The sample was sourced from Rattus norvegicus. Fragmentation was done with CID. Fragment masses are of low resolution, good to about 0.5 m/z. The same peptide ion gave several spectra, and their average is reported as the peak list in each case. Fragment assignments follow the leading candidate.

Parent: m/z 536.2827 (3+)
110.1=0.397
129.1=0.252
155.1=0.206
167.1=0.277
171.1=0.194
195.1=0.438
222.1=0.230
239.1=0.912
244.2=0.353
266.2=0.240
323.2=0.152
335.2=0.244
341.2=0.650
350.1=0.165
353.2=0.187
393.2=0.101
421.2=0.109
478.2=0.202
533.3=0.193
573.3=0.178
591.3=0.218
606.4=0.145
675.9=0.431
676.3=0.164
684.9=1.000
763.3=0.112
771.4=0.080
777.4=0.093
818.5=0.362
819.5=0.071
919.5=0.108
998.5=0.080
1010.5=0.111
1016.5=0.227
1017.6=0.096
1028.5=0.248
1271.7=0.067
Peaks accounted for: 110.1 is Imm-H; 129.1 is y1-H2O; 171.1 is y3²⁺; 222.1 is b2-NH3; 239.1 is b2; 244.2 is y2; 323.2 is y3-H2O; 341.2 is y3; 393.2 is b4; 573.3 is b6-H2O; 591.3 is b6; 606.4 is y5; 675.9 is y13-H2O²⁺; 684.9 is y13²⁺; 771.4 is b8-H2O; 818.5 is y7; 819.5 is y7 isotope; 919.5 is y8; 998.5 is y9-H2O; 1016.5 is y9; 1017.6 is y9 isotope; 1271.7 is y12
Top hit: THPGPTPTPDHKPPK (0.99)
Elemental formula: C72H111N21O21; Intensity explained: 68%; Organism: Rattus norvegicus